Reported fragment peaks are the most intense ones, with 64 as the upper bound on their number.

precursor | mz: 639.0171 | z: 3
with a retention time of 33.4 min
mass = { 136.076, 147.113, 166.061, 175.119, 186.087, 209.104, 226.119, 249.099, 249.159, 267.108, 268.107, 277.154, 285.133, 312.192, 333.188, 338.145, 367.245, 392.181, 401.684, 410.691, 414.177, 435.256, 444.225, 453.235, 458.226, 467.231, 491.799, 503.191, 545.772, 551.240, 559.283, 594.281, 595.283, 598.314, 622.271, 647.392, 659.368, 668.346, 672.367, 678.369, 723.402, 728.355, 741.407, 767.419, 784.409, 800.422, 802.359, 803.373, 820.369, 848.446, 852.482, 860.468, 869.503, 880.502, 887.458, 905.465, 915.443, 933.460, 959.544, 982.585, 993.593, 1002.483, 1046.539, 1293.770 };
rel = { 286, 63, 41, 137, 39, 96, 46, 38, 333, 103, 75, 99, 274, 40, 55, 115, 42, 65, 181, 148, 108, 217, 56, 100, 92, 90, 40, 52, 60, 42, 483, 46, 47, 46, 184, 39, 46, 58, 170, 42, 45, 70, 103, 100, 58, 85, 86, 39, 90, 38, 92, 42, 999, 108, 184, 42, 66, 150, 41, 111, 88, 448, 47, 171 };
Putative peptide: FHEHAPTLLPIRPQMK
Conf.: confident
Theoretical neutral mass: 1914.0298 Da | Share of listed intensity explained: 52% | Protein match: NADH dehydrogenase/NAD(P)H nitroreductase (FRAAL5471, Q0REK4) | Protein positions: 104-119 | Organism: Frankia alni
What each peak is: 147.113 (y1), 209.104 (int(HA)), 226.119 (int(PQ)), 249.099 (int(HE-H2O)), 267.108 (int(HE)), 285.133 (b2), 312.192 (int(PTL)), 338.145 (int(EHA)), 367.245 (int(PIR)), 401.684 (b7-H2O 2+), 410.691 (b7 2+), 414.177 (b3), 435.256 (y7 2+), 458.226 (b8-H2O 2+), 467.231 (b8 2+), 491.799 (y8 2+), 551.240 (b4), 594.281 (a5), 622.271 (b5), 647.392 (y11 2+), 659.368 (y5), 723.402 (int(PIRPQM)), 802.359 (b7-H2O), 820.369 (b7), 852.482 (y7-NH3), 869.503 (y7), 905.465 (a8), 915.443 (b8-H2O), 933.460 (b8), 982.585 (y8), 1046.539 (b9), 1293.770 (y11)
Further peaks fit a co-eluting peptide: YLDSQLPETGR (2+, m/z 639.82): 175.119 (y1), 277.154 (b2), 333.188 (y3), 392.181 (b3), 559.283 (y5), 672.367 (y6), 800.422 (y7), 887.458 (y8), 1002.483 (y9)

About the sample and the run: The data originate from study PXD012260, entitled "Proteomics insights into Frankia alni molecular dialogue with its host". Sample source (organism): Frankia alni ACN14a. Recorded for this sample: strain: ACN14a. Peptides were generated by digestion with trypsin. Instrument of acquisition: Q Exactive.